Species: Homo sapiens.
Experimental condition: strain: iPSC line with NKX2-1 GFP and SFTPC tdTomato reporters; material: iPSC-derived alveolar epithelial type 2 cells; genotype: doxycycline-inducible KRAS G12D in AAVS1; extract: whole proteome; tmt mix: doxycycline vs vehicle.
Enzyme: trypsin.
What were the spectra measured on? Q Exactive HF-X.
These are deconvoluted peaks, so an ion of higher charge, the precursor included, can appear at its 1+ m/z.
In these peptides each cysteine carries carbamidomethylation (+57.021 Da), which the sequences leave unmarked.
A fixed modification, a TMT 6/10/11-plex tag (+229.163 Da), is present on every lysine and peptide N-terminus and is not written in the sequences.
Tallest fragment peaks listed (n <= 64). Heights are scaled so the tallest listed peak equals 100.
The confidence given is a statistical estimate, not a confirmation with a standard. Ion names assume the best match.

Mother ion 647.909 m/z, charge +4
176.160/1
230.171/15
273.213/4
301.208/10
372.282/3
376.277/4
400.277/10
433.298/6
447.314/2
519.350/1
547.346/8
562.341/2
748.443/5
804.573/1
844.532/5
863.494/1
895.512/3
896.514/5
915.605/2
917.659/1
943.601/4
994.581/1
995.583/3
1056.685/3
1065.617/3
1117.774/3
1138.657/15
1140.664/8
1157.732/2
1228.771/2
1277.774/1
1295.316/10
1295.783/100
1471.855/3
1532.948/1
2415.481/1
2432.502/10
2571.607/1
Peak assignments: 230.17 [intact tag] | 376.28 [y1] | 447.31 [y2] | 804.57 [y3] | 844.53 [b3] | 915.61 [a4] | 917.66 [y4] | 943.60 [b4] | 1056.69 [b5] | 1117.77 [y6] | 1157.73 [b6] | 1228.77 [b7] | 1471.86 [b9] | 1532.95 [y10]
Best candidate: QKEVITAQDTVIKAK - good, 90%
Share of listed intensity explained: 19%; Bonds covered: 10 of 14; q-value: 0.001; Protein's organism: Homo sapiens; Observed mass: 2587.607 Da; Order taken from the database: Q1-E3, Q8-D9, T10-V11